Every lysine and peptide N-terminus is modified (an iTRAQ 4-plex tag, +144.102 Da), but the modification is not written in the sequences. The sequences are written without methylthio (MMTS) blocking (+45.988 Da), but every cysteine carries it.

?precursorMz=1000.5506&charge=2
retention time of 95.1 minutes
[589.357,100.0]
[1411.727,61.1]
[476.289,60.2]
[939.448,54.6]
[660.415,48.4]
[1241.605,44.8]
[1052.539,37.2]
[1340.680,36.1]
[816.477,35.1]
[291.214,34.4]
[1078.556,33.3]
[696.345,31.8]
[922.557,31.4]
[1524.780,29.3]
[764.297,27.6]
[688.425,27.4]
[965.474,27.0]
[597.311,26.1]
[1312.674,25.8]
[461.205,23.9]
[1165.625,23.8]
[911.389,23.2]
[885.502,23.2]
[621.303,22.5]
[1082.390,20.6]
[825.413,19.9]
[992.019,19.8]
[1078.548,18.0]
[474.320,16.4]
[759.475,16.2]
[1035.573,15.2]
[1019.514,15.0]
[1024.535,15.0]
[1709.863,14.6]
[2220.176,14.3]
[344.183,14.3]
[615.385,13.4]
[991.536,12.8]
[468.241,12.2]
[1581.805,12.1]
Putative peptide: GKDVQCIYVAIGQK
Conf.: almost certain, 99%
Chemical formula: C80[13C]9H150N21[15N]3O23S2; Calculated mass: 1999.0960 Da; Mass error: -4.7 ppm; Explained intensity: 62%; Bond coverage: 12 of 13; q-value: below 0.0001; From protein: ATP synthase subunit alpha (atpA, B5ER44); Taxon: Acidithiobacillus ferrooxidans; Neutral mass: 1999.087 Da; Order not shown by the fragments: G1-K2
Marked peaks:
589.357  b3
1411.727  b10
476.289  y3
660.415  y5
1241.605  b8
1340.680  b9
816.477  b5
291.214  y1
1078.556  b7
922.557  y7
1524.780  b11
688.425  b4
965.474  b6
1312.674  y10
621.303  b8 2+
992.019  p-NH3 2+
474.320  b2
759.475  y6
1709.863  b13
991.536  p-H2O 2+
1581.805  b12

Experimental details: Organism(s): Acidithiobacillus ferrooxidans ATCC 53993. Protease for the digest: trypsin. The peptides were measured on TripleTOF 5600.